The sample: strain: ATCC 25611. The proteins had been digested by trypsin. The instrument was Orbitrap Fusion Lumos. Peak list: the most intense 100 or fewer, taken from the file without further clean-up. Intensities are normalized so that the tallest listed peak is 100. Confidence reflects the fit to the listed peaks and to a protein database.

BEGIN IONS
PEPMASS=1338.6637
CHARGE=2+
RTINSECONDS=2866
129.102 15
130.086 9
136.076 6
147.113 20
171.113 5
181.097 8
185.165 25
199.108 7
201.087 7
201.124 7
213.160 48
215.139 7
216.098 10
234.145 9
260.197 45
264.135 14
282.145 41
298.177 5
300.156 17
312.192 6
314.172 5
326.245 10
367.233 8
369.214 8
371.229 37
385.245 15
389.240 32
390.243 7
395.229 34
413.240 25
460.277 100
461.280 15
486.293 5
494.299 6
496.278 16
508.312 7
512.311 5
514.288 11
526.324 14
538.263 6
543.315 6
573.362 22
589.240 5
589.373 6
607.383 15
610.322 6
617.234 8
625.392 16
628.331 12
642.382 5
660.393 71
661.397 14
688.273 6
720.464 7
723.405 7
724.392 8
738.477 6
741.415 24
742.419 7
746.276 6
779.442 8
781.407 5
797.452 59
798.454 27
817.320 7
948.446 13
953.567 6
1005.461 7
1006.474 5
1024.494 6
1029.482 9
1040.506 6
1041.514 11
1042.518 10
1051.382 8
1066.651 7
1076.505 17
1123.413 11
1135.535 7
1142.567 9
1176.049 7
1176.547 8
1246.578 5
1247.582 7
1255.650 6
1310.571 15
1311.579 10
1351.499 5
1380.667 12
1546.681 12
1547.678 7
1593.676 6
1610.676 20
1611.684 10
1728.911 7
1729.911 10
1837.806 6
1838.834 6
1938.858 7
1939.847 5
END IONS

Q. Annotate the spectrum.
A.
- 129.102: y(1)-H2O
- 130.086: y(1)-NH3
- 147.113: y(1)
- 171.113: internal LG
- 181.097: internal PT-H2O
- 185.165: a(2)
- 199.108: internal PT
- 201.087: internal AE
- 201.124: internal SL
- 213.160: b(2)
- 215.139: internal TI
- 216.098: internal TN
- 260.197: y(2)
- 282.145: internal PTT-H2O
- 300.156: internal PTT
- 312.192: internal LPT
- 314.172: internal LAE
- 326.245: b(3)
- 371.229: y(3)-H2O
- 389.240: y(3)
- 390.243: y(3)+i
- 413.240: internal LPTT
- 460.277: y(4)
- 461.280: y(4)+i
- 514.288: internal PTTIT
- 573.362: y(5)
- 607.383: b(6)-H2O
- 625.392: b(6)
- 628.331: internal PTTITN
- 642.382: y(6)-H2O
- 660.393: y(6)
- 661.397: y(6)+i
- 720.464: b(7)-H2O
- 738.477: b(7)
- 779.442: y(7)-H2O
- 797.452: y(7)
- 798.454: y(7)+i
- 948.446: y(8)
- 953.567: b(9)
- 1005.461: y(9)
- 1066.651: b(10)
- 1076.505: y(10)
- 1135.535: b(22)-H2O(2+)
- 1176.049: y(22)(2+)
- 1176.547: y(22)(2+)+i
- 1246.578: y(12)-CH4SO
- 1247.582: y(12)-CH4SO+i
- 1310.571: y(12)
- 1311.579: y(12)+i
- 1546.681: y(15)-CH4SO
- 1547.678: y(15)-CH4SO+i
- 1610.676: y(15)
- 1611.684: y(15)+i
- 1837.806: y(17)
- 1938.858: y(18)
- 1939.847: y(18)+i

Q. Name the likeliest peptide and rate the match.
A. LVLPTTITNLGNESM(ox)AGC(triox)HSLAEIK, probable